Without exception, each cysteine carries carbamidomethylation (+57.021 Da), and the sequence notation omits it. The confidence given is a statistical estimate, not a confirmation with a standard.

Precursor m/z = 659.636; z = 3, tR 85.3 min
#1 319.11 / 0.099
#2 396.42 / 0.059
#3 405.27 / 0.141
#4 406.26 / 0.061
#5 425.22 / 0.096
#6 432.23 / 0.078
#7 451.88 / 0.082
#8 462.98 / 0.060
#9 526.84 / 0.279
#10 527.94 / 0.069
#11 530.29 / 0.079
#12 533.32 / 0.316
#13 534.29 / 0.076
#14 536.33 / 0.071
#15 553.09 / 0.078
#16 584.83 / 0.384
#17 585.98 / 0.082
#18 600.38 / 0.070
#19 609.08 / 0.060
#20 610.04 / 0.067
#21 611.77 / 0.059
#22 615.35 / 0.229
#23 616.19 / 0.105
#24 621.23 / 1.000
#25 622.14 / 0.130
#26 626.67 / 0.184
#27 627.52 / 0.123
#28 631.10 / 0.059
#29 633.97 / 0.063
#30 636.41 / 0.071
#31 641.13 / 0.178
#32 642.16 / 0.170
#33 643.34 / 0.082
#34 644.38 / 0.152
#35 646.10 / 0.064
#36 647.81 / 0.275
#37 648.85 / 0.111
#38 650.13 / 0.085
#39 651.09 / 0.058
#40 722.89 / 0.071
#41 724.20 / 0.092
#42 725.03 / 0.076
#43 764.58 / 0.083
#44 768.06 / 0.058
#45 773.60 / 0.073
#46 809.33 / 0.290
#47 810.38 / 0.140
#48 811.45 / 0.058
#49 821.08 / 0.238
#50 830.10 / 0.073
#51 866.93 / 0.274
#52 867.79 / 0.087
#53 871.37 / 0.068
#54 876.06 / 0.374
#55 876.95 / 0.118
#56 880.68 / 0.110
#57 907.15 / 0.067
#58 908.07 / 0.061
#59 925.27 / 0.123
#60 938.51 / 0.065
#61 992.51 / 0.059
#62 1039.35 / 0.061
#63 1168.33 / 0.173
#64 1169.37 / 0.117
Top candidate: LISESS[Phospho]PMNEFETLTAK (favoured) / LISES[Phospho]SPMNEFETLTAK (outside chance)
Annotated peaks (best match):
319.11 → y3
405.27 → y7^2+
425.22 → b4-H2O
432.23 → y4
526.84 → y9^2+
530.29 → b5
533.32 → y5
534.29 → y5 iso1
584.83 → b10^2+
641.13 → y11^2+
722.89 → b12^2+
724.20 → y12^2+ or b13-H3PO4^2+
768.06 → y13^2+
809.33 → y7
810.38 → y7 iso1
866.93 → b16-H3PO4^2+ or y15-H2O^2+
871.37 → b15-H2O^2+
876.06 → y15^2+
880.68 → b15^2+
925.27 → b8
938.51 → y8
1039.35 → b9
1168.33 → b10
1169.37 → b10 iso1

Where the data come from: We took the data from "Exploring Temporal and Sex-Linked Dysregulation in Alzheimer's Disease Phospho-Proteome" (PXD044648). Sample species: Mus musculus. Sample details: material: hippocampus; time: 9 months of age; extract: TiO2-enriched phosphopeptides. Digestion of the proteins employed trypsin. The measurements used LTQ Orbitrap Elite as the mass spectrometer and CID for fragmentation. The fragment scans are low resolution (about ±0.5 m/z).